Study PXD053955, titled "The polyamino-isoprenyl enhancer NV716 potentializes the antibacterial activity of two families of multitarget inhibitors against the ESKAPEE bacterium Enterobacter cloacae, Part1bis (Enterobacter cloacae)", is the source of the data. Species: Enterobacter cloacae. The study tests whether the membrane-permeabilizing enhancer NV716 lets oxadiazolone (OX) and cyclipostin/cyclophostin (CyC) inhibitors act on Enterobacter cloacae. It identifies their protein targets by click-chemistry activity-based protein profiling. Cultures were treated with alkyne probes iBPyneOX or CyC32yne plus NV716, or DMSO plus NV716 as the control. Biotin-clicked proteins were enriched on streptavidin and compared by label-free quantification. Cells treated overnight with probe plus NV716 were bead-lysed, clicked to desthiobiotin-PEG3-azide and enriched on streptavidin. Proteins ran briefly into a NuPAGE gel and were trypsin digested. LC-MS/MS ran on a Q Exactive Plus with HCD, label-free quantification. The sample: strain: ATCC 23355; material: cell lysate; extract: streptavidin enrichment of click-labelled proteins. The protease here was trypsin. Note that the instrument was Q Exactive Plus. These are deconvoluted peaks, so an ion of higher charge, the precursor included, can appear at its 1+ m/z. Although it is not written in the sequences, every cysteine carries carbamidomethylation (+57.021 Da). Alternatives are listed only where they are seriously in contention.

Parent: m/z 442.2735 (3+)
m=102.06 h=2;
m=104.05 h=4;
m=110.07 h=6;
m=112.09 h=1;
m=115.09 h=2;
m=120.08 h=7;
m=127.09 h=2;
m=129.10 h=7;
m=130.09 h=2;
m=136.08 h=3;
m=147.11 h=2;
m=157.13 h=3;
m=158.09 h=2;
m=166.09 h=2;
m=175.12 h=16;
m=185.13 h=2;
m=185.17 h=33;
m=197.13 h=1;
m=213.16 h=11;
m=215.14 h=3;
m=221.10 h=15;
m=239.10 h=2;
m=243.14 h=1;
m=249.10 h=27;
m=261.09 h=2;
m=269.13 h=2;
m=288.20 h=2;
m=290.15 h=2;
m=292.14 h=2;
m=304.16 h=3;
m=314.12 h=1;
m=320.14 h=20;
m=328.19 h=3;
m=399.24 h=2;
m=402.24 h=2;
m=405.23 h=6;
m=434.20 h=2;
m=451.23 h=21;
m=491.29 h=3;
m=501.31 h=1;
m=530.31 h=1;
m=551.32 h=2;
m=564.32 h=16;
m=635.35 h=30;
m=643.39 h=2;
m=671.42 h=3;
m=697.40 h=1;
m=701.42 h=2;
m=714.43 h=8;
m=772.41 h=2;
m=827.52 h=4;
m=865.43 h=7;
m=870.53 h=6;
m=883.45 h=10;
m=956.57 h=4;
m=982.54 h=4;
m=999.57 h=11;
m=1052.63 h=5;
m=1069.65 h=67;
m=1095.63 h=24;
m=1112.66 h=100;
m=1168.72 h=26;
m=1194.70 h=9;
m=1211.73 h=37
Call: IVIERPAK[+43.0058]SIR
Estimated confidence: 80%
Measured neutral mass: 1323.799 Da
Assigned peaks: y9 (1112.66) | y10 (1211.73) | a2 (185.17) | y9-NH3 (1095.63) | y1 (175.12) | b2 (213.16) | y8 (999.57) | y10-NH3 (1194.70) | y6 (714.43) | y7 (870.53) | y8-NH3 (982.54) | y8-H2O++ (491.29) | internal IE-CO (215.14) | imm(E) (102.06) | internal IER (399.24) | y1-NH3 (158.09) | y2 (288.20) | internal IE (243.14) | y6-NH3 (697.40) | imm(R-NH3) (112.09)